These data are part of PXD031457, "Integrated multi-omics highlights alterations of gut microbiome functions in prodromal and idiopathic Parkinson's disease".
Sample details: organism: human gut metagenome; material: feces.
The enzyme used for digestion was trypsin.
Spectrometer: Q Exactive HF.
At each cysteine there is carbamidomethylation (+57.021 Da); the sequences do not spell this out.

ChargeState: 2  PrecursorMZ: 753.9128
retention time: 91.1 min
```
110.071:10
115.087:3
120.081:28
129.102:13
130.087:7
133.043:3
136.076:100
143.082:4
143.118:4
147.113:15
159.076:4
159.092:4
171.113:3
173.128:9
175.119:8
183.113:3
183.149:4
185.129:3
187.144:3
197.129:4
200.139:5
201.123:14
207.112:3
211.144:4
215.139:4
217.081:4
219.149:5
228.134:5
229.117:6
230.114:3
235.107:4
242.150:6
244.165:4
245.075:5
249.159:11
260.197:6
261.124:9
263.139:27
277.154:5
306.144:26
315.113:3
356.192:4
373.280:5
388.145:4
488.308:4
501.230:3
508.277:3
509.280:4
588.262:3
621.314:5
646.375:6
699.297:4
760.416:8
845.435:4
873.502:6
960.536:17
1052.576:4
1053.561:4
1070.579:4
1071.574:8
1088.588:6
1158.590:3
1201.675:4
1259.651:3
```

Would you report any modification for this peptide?
No, nothing to report.

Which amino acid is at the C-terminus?
Lysine, symbol K.

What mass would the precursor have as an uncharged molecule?
1505.811 Da, obtained as 2 × (m/z − 1.00728).

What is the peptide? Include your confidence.
AAYLQSLNSADLLK, probability 99%

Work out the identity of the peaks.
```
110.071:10 ?
115.087:3 a2
120.081:28 ?
129.102:13 y1-H2O
130.087:7 y1-NH3
133.043:3 ?
136.076:100 immonium Y
143.082:4 b2
143.118:4 ?
147.113:15 y1
159.076:4 internal-SA
159.092:4 ?
171.113:3 ?
173.128:9 internal-SL-CO
175.119:8 ?
183.113:3 internal-SL-H2O
183.149:4 ?
185.129:3 ?
187.144:3 ?
197.129:4 ?
200.139:5 internal-LN-CO
201.123:14 internal-SL
207.112:3 internal-AY-CO
211.144:4 ?
215.139:4 ?
217.081:4 ?
219.149:5 ?
228.134:5 internal-LN
229.117:6 internal-DL
230.114:3 ?
235.107:4 internal-AY
242.150:6 internal-LQ
244.165:4 ?
245.075:5 ?
249.159:11 internal-YL-CO
260.197:6 y2
261.124:9 ?
263.139:27 ?
277.154:5 internal-YL
306.144:26 b3
315.113:3 ?
356.192:4 ?
373.280:5 y3
388.145:4 internal-NSAD
488.308:4 y4
501.230:3 ?
508.277:3 ?
509.280:4 ?
588.262:3 ?
621.314:5 ?
646.375:6 y6
699.297:4 ?
760.416:8 y7
845.435:4 ?
873.502:6 y8
960.536:17 y9
1052.576:4 ?
1053.561:4 ?
1070.579:4 y10-H2O
1071.574:8 y10-NH3
1088.588:6 y10
1158.590:3 ?
1201.675:4 y11
1259.651:3 ?
```